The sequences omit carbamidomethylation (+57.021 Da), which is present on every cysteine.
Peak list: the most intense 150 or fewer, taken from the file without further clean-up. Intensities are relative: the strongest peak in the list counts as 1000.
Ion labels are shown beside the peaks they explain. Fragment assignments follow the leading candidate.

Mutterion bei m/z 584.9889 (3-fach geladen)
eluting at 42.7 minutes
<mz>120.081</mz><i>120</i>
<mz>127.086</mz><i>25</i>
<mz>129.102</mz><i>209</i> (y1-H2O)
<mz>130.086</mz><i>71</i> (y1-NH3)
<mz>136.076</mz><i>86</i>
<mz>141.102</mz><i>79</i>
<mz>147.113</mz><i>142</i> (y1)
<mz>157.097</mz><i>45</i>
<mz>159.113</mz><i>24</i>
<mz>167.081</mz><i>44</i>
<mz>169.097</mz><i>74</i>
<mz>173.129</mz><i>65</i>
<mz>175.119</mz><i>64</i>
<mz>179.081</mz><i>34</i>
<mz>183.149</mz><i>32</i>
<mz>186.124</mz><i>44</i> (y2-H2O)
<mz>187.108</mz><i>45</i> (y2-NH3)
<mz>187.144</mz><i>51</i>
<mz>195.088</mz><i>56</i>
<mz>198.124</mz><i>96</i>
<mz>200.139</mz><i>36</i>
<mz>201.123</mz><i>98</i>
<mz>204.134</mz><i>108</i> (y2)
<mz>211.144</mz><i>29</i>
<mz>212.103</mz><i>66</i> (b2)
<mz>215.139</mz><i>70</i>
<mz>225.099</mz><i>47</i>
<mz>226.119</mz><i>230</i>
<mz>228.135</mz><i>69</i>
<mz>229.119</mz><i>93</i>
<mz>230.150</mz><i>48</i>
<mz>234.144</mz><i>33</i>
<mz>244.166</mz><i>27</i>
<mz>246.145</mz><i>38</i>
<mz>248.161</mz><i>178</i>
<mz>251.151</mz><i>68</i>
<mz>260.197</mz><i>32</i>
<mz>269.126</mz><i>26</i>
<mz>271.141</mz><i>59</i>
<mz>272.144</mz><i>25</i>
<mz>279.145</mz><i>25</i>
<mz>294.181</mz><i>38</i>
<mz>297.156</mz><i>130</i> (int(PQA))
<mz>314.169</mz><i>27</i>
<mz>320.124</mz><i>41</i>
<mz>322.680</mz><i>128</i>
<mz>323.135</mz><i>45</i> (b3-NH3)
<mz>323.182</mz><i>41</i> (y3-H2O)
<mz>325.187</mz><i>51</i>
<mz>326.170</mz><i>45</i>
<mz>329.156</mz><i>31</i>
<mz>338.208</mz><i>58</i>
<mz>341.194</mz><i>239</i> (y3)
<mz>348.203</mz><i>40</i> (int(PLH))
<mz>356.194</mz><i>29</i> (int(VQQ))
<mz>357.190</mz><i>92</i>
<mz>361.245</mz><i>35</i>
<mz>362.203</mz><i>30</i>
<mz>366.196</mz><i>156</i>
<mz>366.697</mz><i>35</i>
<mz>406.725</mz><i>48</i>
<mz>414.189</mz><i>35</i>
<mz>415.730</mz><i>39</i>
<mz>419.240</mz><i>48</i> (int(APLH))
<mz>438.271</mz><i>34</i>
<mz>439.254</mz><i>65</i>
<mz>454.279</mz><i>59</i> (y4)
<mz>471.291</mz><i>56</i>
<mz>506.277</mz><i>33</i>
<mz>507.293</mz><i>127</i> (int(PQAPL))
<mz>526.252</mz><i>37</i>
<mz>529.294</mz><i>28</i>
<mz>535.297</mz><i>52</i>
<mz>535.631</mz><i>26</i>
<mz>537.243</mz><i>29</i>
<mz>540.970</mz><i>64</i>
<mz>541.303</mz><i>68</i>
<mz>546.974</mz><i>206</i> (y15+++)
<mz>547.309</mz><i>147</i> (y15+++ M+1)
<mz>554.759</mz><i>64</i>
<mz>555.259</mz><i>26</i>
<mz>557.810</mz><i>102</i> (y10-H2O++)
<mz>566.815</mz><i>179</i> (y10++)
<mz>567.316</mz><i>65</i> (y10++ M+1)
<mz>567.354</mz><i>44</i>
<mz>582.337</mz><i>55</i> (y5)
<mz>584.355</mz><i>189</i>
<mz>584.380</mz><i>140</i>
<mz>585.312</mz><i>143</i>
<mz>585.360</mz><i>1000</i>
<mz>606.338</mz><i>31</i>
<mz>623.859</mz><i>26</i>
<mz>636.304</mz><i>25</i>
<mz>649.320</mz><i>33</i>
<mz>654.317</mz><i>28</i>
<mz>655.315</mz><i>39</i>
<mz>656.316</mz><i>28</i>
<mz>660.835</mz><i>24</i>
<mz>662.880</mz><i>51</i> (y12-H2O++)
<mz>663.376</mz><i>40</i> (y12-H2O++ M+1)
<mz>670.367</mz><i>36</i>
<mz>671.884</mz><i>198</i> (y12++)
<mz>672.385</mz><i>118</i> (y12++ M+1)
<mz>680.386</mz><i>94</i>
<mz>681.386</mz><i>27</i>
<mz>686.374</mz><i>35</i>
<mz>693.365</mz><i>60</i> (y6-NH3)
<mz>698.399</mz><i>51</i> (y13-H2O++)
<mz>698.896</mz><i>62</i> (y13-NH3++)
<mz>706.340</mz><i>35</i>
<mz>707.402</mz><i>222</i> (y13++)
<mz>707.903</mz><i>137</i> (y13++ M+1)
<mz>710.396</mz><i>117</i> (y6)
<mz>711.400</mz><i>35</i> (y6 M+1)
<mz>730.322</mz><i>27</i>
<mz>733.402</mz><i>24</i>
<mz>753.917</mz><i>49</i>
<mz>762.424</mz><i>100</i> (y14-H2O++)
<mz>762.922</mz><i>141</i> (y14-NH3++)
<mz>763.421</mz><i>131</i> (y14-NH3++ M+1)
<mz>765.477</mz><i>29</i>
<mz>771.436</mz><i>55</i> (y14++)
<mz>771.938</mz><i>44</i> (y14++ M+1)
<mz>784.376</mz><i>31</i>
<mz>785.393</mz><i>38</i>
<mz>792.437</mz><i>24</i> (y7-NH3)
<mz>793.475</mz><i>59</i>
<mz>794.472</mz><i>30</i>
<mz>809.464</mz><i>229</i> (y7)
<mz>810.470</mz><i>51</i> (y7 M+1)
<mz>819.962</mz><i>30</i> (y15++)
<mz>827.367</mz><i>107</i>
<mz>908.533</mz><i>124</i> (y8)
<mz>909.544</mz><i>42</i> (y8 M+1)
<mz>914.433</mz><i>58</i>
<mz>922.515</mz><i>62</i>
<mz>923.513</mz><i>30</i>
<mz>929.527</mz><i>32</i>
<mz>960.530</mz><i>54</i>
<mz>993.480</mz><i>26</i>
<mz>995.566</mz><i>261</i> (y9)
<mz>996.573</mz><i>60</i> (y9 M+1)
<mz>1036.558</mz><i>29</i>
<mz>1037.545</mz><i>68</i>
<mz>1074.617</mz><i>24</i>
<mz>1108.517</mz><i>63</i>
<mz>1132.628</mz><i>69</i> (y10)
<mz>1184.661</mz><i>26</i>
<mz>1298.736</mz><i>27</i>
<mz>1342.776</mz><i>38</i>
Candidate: (carb)-APQAPLHSVVQQLHGK, probability 0.99
Monoisotopic mass: 1751.9431 Da
Mass error: +1.0 ppm
Explained intensity: 42%
Bonds covered: 14 of 15
Protein match: Ribosomal protein S6 kinase alpha-1 (RPS6KA1, Q15418)
Location: 395-410
Protein's organism: Homo sapiens
Observed mass: 1751.945 Da
Order not shown by the fragments: P5-L6

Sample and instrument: Sample: Homo sapiens. Sample conditions: clinical group: histologically normal; time: adult; material: monocytes; extract: basic reversed-phase peptide fractionation; method: basic reversed-phase fractionation, LTQ Orbitrap Elite; fraction: 16. enzyme=trypsin. Dissociation method: HCD.